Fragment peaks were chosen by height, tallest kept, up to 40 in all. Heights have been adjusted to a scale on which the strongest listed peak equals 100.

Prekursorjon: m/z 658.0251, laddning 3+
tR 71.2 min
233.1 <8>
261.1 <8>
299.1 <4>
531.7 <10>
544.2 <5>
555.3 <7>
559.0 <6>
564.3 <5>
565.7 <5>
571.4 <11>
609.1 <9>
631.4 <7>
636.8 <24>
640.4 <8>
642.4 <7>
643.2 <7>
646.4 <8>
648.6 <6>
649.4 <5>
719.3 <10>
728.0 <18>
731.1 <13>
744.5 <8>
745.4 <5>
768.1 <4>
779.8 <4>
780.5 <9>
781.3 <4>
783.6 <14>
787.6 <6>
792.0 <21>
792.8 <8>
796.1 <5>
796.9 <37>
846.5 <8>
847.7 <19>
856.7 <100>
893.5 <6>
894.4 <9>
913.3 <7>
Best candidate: FLEQQNAALAAE[Carbamidomethyl]VNRLK
Confidence: speculative, 25%
Alternatives: FLEQQNAALAAEVNRLK[Carbamidomethyl], speculative, 10%
Same sequence; the site is what is uncertain.
Measured neutral mass: 1971.053 Da
Interpreted peaks (best match): 233.1 (a2), 261.1 (b2), 571.4 (y10++ or y15+++), 609.1 (y16+++), 646.4 (b5), 728.0 (y13++), 792.0 (y14++), 856.7 (y15++)

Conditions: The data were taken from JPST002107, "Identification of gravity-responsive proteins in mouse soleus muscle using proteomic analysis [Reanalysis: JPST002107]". The sample comes from Mus musculus. The proteins were cleaved with trypsin. How were the spectra acquired? On LTQ Orbitrap Elite, using CID. Fragment tolerance: 0.5 m/z.